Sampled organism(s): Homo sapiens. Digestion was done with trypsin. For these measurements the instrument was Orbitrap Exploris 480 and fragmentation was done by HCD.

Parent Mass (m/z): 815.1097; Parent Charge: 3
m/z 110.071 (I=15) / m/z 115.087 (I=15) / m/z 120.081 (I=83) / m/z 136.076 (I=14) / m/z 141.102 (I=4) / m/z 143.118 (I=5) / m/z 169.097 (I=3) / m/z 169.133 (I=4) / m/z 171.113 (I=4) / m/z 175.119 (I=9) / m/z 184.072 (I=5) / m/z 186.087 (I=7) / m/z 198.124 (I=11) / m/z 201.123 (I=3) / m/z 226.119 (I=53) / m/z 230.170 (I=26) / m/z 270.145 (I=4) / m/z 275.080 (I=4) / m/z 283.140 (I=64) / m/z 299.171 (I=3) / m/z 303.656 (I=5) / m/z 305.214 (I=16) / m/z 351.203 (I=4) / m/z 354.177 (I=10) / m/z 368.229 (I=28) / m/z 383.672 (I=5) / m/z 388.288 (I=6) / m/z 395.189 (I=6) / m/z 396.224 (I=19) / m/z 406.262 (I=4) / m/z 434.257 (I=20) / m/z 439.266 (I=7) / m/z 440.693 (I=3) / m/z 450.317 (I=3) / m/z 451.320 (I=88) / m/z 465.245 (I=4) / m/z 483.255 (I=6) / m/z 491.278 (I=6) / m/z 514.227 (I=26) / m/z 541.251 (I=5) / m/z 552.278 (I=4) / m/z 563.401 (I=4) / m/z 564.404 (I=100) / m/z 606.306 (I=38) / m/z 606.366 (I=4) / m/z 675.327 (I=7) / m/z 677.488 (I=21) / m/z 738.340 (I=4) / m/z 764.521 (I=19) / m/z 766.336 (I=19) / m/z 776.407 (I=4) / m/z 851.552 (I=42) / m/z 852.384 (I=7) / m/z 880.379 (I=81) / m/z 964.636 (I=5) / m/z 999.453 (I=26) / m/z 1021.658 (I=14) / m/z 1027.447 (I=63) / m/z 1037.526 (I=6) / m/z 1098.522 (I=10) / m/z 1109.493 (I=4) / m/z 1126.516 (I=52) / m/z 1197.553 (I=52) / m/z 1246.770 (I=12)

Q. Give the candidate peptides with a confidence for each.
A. (+304.21)-EGDC(+57.02)NFVAPQGISSIIK(+304.21)
Confidence: high

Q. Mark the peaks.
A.
imm F 120.081
internal-AP-CO 141.102
internal-VA-CO 143.118
internal-AP 169.097
internal-VA 171.113
internal-QG 186.087
internal-PQ-CO 198.124
internal-IS 201.123
internal-PQ 226.119
internal-C(+57.02)N 275.080
internal-PQG 283.140
internal-QGI 299.171
cleaved tag 305.214
internal-APQG 354.177
internal-VAPQ 396.224
a1 406.262
b1 434.257
y1 451.320
internal-PQGIS 483.255
b2 491.278
y2 564.404
b3 606.306
y3 677.488
a4 738.340
y4 764.521
b4 766.336
y5 851.552
a5 852.384
b5 880.379
y6 964.636
a6 999.453
y7 1021.658
b6 1027.447
a7 1098.522
b7-NH3 1109.493
b7 1126.516
b8 1197.553
y9 1246.770

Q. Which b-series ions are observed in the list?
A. b1, b2, b3, b4, b5, b6, b7 and b8.